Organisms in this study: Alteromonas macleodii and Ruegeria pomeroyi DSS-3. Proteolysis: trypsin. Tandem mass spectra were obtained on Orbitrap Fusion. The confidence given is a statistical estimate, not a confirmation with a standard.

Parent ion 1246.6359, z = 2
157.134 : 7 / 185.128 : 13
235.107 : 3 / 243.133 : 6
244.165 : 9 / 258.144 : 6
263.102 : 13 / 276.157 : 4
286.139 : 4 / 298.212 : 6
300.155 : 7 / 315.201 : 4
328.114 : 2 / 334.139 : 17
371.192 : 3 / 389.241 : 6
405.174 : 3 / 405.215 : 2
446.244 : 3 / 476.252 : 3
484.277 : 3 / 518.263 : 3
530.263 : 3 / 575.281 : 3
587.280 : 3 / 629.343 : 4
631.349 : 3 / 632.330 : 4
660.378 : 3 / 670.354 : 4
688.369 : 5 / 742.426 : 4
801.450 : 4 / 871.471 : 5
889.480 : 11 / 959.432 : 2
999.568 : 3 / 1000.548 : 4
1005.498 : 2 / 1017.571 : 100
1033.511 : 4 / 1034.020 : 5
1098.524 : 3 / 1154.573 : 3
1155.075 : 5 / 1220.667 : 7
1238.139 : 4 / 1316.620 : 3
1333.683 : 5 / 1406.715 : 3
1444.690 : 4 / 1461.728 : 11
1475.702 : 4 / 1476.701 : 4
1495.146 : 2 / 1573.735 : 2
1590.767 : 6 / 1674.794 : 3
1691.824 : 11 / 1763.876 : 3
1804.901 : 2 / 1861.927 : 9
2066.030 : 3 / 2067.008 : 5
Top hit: AILEGFGLTEGANSDPREFVIEK
Assignment confidence: 99%
PTMs: none | Calculated mass: 2491.2595 Da | Intensity explained: 67% | Taxon: Ruegeria pomeroyi | Neutral mass: 2491.257 Da | Stretches of unproven order: A1-I2, G11-A12, N13-D15, P16-V20, E22-K23
What each peak is: 157.134: a2, 185.128: b2, 243.133: internal-LE, 258.144: y2-18, 276.157: y2, 298.212: b3, 300.155: internal-LEG, 389.241: y3, 484.277: b5, 629.343: internal-PREFV, 631.349: b6, 670.354: b7-18, 688.369: b7, 742.426: internal-PREFVI, 801.450: b8, 999.568: y8-18, 1000.548: y8-17, 1017.571: y8, 1033.511: y19^2, 1034.020: y19^2+i, 1154.573: y21^2, 1155.075: y21^2+i, 1238.139: p-17^2, 1333.683: y11, 1444.690: y13-17, 1461.728: y13, 1475.702: b15, 1476.701: b15+i, 1573.735: y14-17, 1590.767: y14, 1674.794: y15-17, 1691.824: y15, 1804.901: y16, 1861.927: y17, 2066.030: y19
Apparently also in the isolation window: FDAVASGVTTTYAC[+57.0215]EVPRGDGSDGTFNPDDWMAPK (3+, m/z 1245.55): 244.165: y2, 263.102: b2, 315.201: y3, 334.139: b3, 446.244: y4, 959.432: y8